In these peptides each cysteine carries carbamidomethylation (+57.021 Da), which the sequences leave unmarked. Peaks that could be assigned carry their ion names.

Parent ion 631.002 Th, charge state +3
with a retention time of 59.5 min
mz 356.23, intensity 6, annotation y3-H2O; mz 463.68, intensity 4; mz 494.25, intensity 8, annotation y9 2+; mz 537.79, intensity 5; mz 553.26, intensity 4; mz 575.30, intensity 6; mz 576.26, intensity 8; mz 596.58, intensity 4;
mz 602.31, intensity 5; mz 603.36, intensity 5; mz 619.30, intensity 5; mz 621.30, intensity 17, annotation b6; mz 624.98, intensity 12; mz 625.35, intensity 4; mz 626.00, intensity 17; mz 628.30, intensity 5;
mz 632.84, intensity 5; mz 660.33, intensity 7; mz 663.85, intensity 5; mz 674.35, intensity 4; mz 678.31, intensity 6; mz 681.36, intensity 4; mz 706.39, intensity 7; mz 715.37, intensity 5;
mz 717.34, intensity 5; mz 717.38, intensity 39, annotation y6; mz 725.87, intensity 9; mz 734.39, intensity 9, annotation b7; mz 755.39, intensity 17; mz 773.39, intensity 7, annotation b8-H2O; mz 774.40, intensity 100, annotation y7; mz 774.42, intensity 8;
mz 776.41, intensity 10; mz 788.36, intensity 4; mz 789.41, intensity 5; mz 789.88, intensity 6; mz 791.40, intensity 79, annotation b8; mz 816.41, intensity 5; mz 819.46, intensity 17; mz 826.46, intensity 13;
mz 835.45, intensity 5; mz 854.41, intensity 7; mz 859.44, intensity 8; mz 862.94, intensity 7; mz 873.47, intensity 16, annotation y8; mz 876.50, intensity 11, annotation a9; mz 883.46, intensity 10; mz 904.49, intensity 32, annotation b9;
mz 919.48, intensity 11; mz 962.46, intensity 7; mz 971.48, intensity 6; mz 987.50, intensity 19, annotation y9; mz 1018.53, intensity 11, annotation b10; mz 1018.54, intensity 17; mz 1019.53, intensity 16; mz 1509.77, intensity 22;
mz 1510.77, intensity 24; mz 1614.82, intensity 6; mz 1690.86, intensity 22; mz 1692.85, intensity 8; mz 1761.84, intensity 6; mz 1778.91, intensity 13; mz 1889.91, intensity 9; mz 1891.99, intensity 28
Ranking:
1) IDHPSALGLNVGDDLQVK, 90%
Molecular formula: C82H135N23O28; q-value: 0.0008; Order not shown by the fragments: I1-A6, D13-K18

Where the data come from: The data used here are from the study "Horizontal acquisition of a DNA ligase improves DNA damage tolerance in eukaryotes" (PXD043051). The specimen is from Adineta vaga. Enzyme used for proteolysis: trypsin. Run on timsTOF Pro.